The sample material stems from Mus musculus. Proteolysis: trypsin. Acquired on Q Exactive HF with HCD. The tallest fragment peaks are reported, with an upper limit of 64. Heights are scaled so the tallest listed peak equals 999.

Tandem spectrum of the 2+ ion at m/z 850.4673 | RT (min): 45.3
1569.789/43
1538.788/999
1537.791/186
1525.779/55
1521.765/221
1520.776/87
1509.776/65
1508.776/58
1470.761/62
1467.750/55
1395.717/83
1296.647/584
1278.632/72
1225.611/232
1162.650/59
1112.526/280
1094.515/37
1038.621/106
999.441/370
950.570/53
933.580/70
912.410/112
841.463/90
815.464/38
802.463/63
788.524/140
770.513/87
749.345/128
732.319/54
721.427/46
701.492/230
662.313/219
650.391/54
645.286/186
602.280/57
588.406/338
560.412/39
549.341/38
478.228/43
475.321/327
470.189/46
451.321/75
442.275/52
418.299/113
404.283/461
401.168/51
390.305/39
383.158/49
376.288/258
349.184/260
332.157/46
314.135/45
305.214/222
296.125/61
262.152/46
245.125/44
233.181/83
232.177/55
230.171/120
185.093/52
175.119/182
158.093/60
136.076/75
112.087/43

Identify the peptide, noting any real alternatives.
[TMTpro]-VALLSYSPSESSR - 0.99

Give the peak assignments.
* 1296.647 = y12
* 404.283 = b1
* 999.441 = y9
* 588.406 = b3
* 475.321 = b2
* 1112.526 = y10
* 349.184 = y3
* 376.288 = a1
* 1225.611 = y11
* 701.492 = b4
* 305.214 = intact tag
* 662.313 = y6
* 645.286 = y6-NH3
* 175.119 = y1
* 788.524 = b5
* 749.345 = y7
* 912.410 = y8
* 1038.621 = b7
* 841.463 = precursor-H2O++
* 770.513 = b5-H2O
* 136.076 = immonium Y
* 1278.632 = y12-H2O
* 933.580 = b6-H2O
* 296.125 = internal PSE-H2O
* 158.093 = y1-NH3
* 732.319 = y7-NH3
* 185.093 = internal SP
* 401.168 = internal SPSE
* 332.157 = y3-NH3
* 262.152 = y2
* 314.135 = internal PSE
* 245.125 = y2-NH3
* 478.228 = y4
* 112.087 = immonium R-NH3
* 560.412 = a3
* 1094.515 = y10-H2O

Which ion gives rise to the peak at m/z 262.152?
m/z 262.152 is due to y2, that is, the last 2 residues (SR), charge 1+.

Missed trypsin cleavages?
The peptide contains none.

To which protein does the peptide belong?
Collagen alpha-5(VI) chain (Col6a5, A6H584), residues 2041 to 2053.